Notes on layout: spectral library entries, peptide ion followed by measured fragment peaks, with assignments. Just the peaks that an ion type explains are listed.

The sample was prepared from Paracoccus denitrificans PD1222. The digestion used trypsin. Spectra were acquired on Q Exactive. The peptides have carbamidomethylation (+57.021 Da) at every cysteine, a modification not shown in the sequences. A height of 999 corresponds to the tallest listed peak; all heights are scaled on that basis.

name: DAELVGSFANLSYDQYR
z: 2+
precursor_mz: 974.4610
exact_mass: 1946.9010
moz: [136.076, 159.077, 175.120, 185.165, 187.072, 201.087, 213.160, 215.138, 243.135, 288.120, 298.105, 314.173, 316.114, 338.183, 363.165, 401.204, 411.189, 429.199, 466.241, 528.265, 581.272, 585.291, 654.313, 672.326, 744.330, 831.364, 944.448, 1058.492, 1129.527, 1276.600, 1363.640, 1402.643, 1403.628, 1420.652, 1519.719]
intensity: [19, 122, 101, 40, 365, 51, 17, 34, 70, 14, 16, 51, 999, 53, 17, 42, 40, 440, 205, 81, 98, 19, 19, 16, 108, 236, 82, 191, 280, 175, 156, 45, 68, 703, 166]
annotation: ["Imm-Y", "a2+", "y1+", "internal-LV-CO", "b2+", "internal-AE", "internal-LV", "internal-EL-CO", "internal-EL", "a3+", "b3-H2O+", "internal-AEL", "b3+", "y2+", "internal-GSFA", "a4+", "b4-H2O+", "b4+", "y3+", "b5+", "y4+", "b6+", "b7-H2O+", "b7+", "y5+", "y6+", "y7+", "y8+", "y9+", "y10+", "y11+", "y12-H2O+", "y12-NH3+", "y12+", "y13+"]
Est. probability: 0.99